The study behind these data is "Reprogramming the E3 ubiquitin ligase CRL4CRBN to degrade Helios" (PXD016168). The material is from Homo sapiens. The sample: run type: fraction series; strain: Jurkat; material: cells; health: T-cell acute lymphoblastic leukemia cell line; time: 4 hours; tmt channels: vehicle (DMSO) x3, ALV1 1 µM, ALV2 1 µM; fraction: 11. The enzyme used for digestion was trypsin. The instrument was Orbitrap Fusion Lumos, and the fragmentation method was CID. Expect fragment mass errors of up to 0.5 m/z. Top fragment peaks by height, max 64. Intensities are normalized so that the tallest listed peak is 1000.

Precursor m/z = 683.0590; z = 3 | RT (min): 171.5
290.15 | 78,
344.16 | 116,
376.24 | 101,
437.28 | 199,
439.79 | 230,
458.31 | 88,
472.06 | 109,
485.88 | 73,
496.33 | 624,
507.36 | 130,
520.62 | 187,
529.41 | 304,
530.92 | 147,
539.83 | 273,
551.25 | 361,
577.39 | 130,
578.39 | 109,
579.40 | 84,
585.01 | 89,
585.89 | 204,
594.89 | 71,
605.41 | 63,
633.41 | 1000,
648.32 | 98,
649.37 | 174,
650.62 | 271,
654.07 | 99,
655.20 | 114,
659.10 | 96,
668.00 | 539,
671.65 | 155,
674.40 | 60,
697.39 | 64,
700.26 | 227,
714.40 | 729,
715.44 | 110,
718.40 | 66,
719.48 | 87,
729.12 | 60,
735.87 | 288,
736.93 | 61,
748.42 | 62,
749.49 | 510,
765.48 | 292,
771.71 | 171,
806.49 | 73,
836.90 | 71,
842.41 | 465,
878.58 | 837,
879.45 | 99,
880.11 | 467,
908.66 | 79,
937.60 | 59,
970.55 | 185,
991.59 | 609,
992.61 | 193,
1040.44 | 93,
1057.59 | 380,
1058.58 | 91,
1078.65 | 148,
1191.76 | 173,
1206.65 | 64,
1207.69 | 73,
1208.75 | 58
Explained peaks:
* 376.24 = y1 +K[TMT6plex]
* 507.36 = y2 +M
* 649.37 = y4 +AA
* 748.42 = y5 +V
* 472.06 = b6++
* 520.62 = b7++ +P
* 585.01 = b8++ +E
* 650.62 = b9++ +M
* 700.26 = b10++ +V
* 735.87 = b11++ +A
* 674.40 = y10-H2O++
Top candidate: [TMT6plex]-RPAQFLPEMVAAMK[TMT6plex] [99%]
Formula: C87[13C]8H157N21[15N]2O22S2
Measured neutral mass: 2046.155 Da